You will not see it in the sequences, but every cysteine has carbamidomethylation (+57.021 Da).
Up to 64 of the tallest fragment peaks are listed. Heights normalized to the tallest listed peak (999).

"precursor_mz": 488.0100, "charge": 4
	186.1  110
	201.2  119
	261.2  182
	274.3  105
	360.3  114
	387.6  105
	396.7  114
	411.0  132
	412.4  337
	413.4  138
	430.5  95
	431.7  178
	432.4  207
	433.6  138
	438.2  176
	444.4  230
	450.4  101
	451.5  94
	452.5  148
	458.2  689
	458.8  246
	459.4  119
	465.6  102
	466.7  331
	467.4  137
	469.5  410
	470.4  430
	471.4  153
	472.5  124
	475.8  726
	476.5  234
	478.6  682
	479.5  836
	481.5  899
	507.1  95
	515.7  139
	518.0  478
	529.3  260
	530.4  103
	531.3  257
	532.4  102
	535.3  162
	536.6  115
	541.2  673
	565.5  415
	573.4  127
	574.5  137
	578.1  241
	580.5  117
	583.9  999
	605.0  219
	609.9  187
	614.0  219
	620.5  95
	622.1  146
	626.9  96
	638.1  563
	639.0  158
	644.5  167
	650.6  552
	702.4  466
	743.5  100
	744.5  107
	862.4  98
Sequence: AEKPSHGIVDIANKENAR
P(correct): 0.99
PTMs: none; Molecular formula: C82H137N27O28; Calculated monoisotopic mass: 1948.0126 Da; Mass error: -0.9 ppm; Intensity explained: 25%; Bond coverage: 10 of 17; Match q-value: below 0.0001; Neutral mass: 1948.011 Da
Peaks accounted for: {"b2+": 201.2, "y3+": 360.3, "b8++": 411.0, "y9++": 515.7, "b10++": 518.0, "y15+++": 541.2, "y10++": 565.5, "b11++": 574.5, "y16+++": 583.9, "b12++": 609.9, "y11++": 622.1, "y12++": 650.6}

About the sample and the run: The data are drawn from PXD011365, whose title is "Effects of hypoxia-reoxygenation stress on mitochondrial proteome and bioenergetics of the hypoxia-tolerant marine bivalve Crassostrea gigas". Species: Magallana gigas. Recorded for this sample: material: gill mitochondria; extract: phosphoprotein-enriched mitochondrial proteins. Protease used: trypsin. The fragment scans are low resolution (about ±0.5 m/z).